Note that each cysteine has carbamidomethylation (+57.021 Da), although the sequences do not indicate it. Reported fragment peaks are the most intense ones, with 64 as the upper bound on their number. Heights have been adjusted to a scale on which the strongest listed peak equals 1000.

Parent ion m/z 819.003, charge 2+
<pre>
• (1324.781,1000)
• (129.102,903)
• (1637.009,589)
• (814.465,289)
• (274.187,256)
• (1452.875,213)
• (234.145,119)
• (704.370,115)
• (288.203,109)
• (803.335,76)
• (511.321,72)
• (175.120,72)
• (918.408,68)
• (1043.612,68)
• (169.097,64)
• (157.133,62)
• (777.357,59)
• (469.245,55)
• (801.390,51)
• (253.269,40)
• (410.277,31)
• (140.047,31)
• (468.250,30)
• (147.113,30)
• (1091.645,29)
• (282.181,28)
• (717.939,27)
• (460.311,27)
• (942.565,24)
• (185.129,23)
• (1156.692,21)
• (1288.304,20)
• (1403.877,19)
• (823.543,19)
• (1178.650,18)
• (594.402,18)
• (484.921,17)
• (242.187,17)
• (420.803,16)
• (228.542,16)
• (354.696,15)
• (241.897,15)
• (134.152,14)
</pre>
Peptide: AIKPALTKPAADLISK - 99%
Formula: C75H133N19O21
Share of listed intensity explained: 77%
Bonds covered: 10 of 15
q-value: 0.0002
Protein match: DNA replication licensing factor MCM3 (NEMVEDRAFT_v1g215383, A7SPE9)
Position in protein: 573-588
Ions assigned: 129.10 y1-H2O+ | 147.11 y1+ | 157.13 a2+ | 169.10 internal PA | 185.13 b2+ | 234.15 y2+ | 242.19 internal IK | 282.18 internal PAL | 410.28 b4+ | 460.31 y4+ | 511.32 internal PALTK | 594.40 b6+ | 717.94 y14-H2O++ | 814.47 y8+ | 823.54 b8+ | 942.57 y9+ | 1043.61 y10+ | 1156.69 y11+ | 1324.78 y13+ | 1403.88 b14+ | 1452.88 y14+ | 1637.01 precursor+

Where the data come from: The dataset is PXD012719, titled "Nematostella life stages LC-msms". This one is from Nematostella vectensis. Proteolytic enzyme: trypsin. The instrument in this experiment was Q Exactive. Processing: isotope clusters collapsed and converted to charge 1; other peaks left as measured.